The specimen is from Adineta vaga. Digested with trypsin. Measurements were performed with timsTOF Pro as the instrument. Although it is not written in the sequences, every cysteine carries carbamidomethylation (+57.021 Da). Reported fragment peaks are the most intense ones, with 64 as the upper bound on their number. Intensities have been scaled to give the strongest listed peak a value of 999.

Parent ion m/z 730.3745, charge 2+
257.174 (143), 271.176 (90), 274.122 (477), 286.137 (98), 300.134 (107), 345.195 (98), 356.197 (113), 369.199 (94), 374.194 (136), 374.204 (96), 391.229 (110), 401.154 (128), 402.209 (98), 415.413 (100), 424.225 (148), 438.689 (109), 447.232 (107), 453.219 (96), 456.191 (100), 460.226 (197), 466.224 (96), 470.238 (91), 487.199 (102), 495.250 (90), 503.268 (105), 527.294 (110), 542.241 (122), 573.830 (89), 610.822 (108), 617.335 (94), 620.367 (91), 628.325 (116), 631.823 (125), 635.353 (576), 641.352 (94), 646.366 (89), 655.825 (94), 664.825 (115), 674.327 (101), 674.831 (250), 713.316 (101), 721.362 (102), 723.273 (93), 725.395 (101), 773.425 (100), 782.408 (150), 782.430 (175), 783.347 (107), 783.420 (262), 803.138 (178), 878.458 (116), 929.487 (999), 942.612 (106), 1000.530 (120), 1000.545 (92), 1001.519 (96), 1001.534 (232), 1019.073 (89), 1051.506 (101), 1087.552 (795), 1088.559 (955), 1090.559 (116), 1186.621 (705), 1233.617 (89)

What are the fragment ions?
{"635.353": "y5", "782.430": "y6", "929.487": "y7", "1000.530": "y8", "1087.552": "y9", "1186.621": "y10", "274.122": "b2", "460.226": "b4", "271.176": "y2-NH3", "617.335": "y5-H2O", "664.825": "y11-H2O++", "345.195": "a3", "721.362": "parent-H2O++", "1088.559": "y9 isotope"}

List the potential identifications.
* ICVSAFFAEFIR 99%

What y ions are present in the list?
y5, y6, y7, y8, y9 and y10.